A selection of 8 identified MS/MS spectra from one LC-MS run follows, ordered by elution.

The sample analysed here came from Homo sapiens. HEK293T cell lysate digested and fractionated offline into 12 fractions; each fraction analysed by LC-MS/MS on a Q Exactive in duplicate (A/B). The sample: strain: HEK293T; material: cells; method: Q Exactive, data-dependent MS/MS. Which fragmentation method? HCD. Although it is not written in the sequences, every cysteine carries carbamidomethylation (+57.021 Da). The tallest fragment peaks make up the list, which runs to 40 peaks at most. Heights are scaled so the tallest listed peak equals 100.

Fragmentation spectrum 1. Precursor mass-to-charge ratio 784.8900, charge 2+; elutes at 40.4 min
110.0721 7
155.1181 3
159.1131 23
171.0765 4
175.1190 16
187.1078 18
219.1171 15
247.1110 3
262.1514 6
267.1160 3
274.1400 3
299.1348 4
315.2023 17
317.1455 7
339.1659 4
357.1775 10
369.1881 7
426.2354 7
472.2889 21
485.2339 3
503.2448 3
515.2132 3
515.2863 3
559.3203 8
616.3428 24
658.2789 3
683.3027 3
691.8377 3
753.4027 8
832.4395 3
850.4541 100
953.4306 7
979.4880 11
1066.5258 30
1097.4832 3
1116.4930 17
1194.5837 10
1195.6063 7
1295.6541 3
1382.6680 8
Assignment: SVSTQSEPHGSPISR (99%)
Calculated monoisotopic mass: 1567.7590 Da; Error: +4.1 ppm; From protein: Valine--tRNA ligase, mitochondrial (VARS2, Q5ST30); Protein positions: 27-41
Matched peaks: [(850.4541, "y8"), (1066.5258, "y10"), (616.3428, "y6"), (159.1131, "a2"), (472.2889, "y4"), (187.1078, "b2"), (175.1190, "y1"), (979.4880, "y9"), (357.1775, "b4-H2O"), (1194.5837, "y11"), (753.4027, "y7"), (1382.6680, "y13"), (559.3203, "y5"), (317.1455, "STQ internal"), (110.0721, "immonium H"), (953.4306, "b9"), (262.1514, "y2"), (299.1348, "STQ-H2O internal"), (832.4395, "y8-H2O"), (1097.4832, "b11"), (274.1400, "b3"), (503.2448, "b5"), (691.8377, "y13²⁺"), (485.2339, "b5-H2O")]

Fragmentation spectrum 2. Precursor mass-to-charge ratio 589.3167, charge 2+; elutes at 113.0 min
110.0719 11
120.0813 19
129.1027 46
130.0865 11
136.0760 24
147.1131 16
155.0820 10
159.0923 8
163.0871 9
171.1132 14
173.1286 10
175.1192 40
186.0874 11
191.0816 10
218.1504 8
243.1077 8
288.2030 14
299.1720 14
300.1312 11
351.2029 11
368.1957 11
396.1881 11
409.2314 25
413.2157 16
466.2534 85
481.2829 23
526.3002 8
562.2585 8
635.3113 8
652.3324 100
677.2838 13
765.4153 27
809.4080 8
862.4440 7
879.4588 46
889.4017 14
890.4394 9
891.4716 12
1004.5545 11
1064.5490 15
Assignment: LGQNLWGPHR (99%)
Calculated monoisotopic mass: 1176.6152 Da; Error: +3.1 ppm; From protein: Protein RCC2 (RCC2, Q9P258); Protein positions: 132-141
Matched peaks: [(652.3324, "y5"), (466.2534, "y4"), (879.4588, "y7"), (175.1192, "y1"), (765.4153, "y6"), (409.2314, "y3"), (413.2157, "b4"), (1064.5490, "y9"), (299.1720, "b3"), (171.1132, "b2"), (110.0719, "immonium H"), (186.0874, "GQ internal"), (396.1881, "b4-NH3"), (300.1312, "GQN internal"), (155.0820, "GP internal"), (635.3113, "y5-NH3"), (526.3002, "b5"), (243.1077, "QN internal"), (159.0923, "immonium W")]

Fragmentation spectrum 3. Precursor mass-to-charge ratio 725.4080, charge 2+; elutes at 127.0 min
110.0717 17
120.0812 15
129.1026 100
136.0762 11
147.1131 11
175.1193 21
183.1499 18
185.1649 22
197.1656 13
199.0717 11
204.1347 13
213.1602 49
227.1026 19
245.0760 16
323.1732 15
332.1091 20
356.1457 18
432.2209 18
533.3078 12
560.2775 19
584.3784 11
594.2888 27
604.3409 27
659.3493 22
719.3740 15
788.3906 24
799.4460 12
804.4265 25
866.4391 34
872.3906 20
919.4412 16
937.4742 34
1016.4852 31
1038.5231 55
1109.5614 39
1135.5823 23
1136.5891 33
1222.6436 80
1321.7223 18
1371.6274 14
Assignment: KVLATAFDTTLGGR (99%)
Calculated monoisotopic mass: 1448.7987 Da; Error: +1.9 ppm; From protein: Heat shock 70 kDa protein 4 (HSPA4, P34932); Protein positions: 221-234
Matched peaks: [(1222.6436, "y12"), (1038.5231, "y10"), (1109.5614, "y11"), (937.4742, "y9"), (866.4391, "y8"), (604.3409, "y6"), (175.1193, "y1"), (1321.7223, "y13"), (120.0812, "immonium F"), (719.3740, "y7"), (584.3784, "b6")]

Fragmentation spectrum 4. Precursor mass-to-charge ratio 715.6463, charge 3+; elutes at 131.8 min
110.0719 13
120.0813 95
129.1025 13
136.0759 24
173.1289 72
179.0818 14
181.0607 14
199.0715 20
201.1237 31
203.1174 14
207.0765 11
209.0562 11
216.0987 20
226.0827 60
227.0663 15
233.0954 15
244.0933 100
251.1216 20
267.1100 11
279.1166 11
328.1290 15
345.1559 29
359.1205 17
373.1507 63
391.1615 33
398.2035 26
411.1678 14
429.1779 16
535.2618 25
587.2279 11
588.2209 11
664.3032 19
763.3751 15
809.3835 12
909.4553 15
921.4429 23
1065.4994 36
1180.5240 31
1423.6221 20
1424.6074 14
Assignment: ENFMTVDQDGSGTVEHHEL (99%)
Calculated monoisotopic mass: 2143.9117 Da; Error: +2.5 ppm; From protein: Grancalcin (GCA, P28676); Protein positions: 126-144
Matched peaks: [(244.0933, "b2"), (120.0813, "immonium F"), (173.1289, "TV-CO internal"), (373.1507, "b3-H2O"), (226.0827, "b2-H2O"), (1065.4994, "y10"), (391.1615, "b3"), (1180.5240, "y11"), (201.1237, "TV internal"), (398.2035, "y3"), (535.2618, "y4"), (921.4429, "y8"), (1423.6221, "y13"), (251.1216, "FM-CO internal"), (216.0987, "a2"), (664.3032, "y5"), (359.1205, "DQD internal"), (763.3751, "y6"), (227.0663, "b2-NH3"), (233.0954, "MT internal"), (110.0719, "immonium H"), (267.1100, "EH internal"), (279.1166, "FM internal")]

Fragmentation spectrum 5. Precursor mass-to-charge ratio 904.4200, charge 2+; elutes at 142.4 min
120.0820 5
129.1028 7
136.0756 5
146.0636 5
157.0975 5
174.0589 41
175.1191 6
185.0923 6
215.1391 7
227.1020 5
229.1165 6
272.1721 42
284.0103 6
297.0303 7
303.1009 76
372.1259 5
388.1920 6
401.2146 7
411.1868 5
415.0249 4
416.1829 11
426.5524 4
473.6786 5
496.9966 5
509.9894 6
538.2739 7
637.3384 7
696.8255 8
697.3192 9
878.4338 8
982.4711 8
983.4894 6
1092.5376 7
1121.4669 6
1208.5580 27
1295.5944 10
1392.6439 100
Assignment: [Acetyl]-MELPSPESEEVHEPR (90%)
Calculated monoisotopic mass: 1806.8094 Da; Error: +8.9 ppm; From protein: Zinc finger protein 623 (ZNF623, O75123); Protein positions: 41-55
Matched peaks: [(1392.6439, "y12"), (303.1009, "b2"), (272.1721, "y2"), (174.0589, "b1"), (1208.5580, "y10"), (416.1829, "b3"), (1295.5944, "y11"), (697.3192, "b6"), (982.4711, "y8"), (696.8255, "y12²⁺"), (637.3384, "y5"), (401.2146, "y3"), (538.2739, "y4"), (185.0923, "PS internal"), (388.1920, "a3"), (175.1191, "y1"), (229.1165, "EV internal"), (157.0975, "PS-CO internal"), (146.0636, "a1"), (411.1868, "PSPE internal"), (227.1020, "PE internal")]

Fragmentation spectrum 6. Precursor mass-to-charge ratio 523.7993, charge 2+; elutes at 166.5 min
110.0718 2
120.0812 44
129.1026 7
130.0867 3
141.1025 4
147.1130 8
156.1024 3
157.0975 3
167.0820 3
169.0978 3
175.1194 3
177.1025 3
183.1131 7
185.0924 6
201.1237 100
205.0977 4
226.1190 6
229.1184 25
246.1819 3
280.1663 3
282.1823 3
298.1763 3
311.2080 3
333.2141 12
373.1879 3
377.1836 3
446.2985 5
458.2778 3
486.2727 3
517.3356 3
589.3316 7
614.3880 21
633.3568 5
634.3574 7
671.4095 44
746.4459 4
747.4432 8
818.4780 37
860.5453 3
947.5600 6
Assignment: [Carbamyl]-GKFGPALSVK (90%)
Calculated monoisotopic mass: 1045.5920 Da; Error: -7.6 ppm
Matched peaks: [(201.1237, "LS internal"), (671.4095, "y7"), (120.0812, "immonium F"), (818.4780, "y8"), (614.3880, "y6"), (333.2141, "y3"), (147.1130, "y1"), (183.1131, "LS-H2O internal"), (129.1026, "y1-H2O"), (226.1190, "GPA internal"), (446.2985, "y4"), (205.0977, "FG internal"), (141.1025, "PA-CO internal"), (373.1879, "FGPA internal"), (130.0867, "y1-NH3"), (517.3356, "y5"), (246.1819, "y2"), (169.0978, "PA internal"), (177.1025, "FG-CO internal"), (282.1823, "PAL internal")]

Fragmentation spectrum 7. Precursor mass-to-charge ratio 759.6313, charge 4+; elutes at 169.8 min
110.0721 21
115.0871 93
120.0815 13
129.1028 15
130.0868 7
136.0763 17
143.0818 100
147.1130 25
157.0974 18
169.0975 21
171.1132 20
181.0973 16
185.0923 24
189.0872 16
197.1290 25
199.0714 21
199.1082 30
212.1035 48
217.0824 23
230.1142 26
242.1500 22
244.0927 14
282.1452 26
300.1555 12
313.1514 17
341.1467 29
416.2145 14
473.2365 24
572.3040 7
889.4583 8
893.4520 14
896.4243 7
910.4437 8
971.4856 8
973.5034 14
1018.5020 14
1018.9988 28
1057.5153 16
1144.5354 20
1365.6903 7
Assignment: [Carbamyl]-VSEPTTVAFDVRPGGVVHSFSHNVGPGDK (90%)
Calculated monoisotopic mass: 3034.4897 Da; Error: +2.1 ppm; From protein: Myeloid-derived growth factor (MYDGF, Q969H8); Protein positions: 32-60
Matched peaks: [(143.0818, "b1"), (115.0871, "a1"), (212.1035, "b2-H2O"), (199.1082, "PT internal"), (341.1467, "b3-H2O"), (282.1452, "PTT-H2O internal"), (230.1142, "b2"), (147.1130, "y1"), (473.2365, "y5"), (217.0824, "SE internal"), (110.0721, "immonium H"), (199.0714, "SE-H2O internal"), (171.1132, "VA internal"), (1144.5354, "y11"), (157.0974, "GV internal"), (189.0872, "SE-CO internal"), (1057.5153, "y10"), (181.0973, "PT-H2O internal"), (129.1028, "y1-H2O"), (973.5034, "y19²⁺"), (416.2145, "y4"), (120.0815, "immonium F"), (300.1555, "PTT internal"), (910.4437, "y9"), (572.3040, "y6"), (130.0868, "y1-NH3")]

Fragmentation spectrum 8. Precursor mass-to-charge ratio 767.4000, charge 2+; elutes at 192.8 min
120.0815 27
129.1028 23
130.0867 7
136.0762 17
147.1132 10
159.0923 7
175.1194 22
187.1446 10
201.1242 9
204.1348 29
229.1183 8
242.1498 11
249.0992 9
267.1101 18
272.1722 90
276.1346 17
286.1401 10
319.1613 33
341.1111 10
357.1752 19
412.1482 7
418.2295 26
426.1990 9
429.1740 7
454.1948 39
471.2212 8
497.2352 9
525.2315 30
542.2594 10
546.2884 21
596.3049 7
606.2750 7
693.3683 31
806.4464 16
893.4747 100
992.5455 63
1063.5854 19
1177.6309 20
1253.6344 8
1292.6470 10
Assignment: AGLDNAVSLFQVDGK (99%)
Calculated monoisotopic mass: 1532.7835 Da; Error: +1.3 ppm; From protein: U3 small nucleolar RNA-associated protein 18 homolog (UTP18, Q9Y5J1); Protein positions: 269-283
Matched peaks: [(893.4747, "y8"), (992.5455, "y9"), (454.1948, "b5-NH3"), (319.1613, "y3"), (693.3683, "y6"), (525.2315, "b6-NH3"), (204.1348, "y2"), (120.0815, "immonium F"), (418.2295, "y4"), (129.1028, "y1-H2O"), (546.2884, "y5"), (1177.6309, "y11"), (357.1752, "b4"), (1063.5854, "y10"), (276.1346, "FQ internal"), (806.4464, "y7"), (242.1498, "b3"), (542.2594, "b6"), (1292.6470, "y12"), (286.1401, "GLD internal"), (147.1132, "y1"), (201.1242, "SL internal"), (471.2212, "b5"), (229.1183, "LD internal"), (130.0867, "y1-NH3")]